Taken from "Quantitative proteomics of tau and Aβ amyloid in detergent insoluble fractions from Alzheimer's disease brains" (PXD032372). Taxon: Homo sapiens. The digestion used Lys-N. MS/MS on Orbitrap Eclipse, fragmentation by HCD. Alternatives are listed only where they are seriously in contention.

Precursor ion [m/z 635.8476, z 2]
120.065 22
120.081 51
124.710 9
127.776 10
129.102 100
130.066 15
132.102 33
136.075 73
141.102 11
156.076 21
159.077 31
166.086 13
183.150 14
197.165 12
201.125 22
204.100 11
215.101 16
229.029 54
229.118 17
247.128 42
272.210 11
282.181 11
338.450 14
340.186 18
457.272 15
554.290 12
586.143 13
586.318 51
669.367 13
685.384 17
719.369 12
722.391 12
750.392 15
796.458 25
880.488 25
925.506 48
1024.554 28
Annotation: y_1 132.102, y_2 247.128, y_6 685.384, b_5 457.272, b_6 586.318, b_8 796.458, b_9 925.506, b_10 1024.554, y_2-H2O 229.118, EPL internal 340.186
Best match: KSLGAEPLEVDL - 0.99
Matched intensity: 32%
Protein's organism: Homo sapiens
Precursor neutral mass: 1269.681 Da
Residues the ladder does not order: K1-A5, P7-L8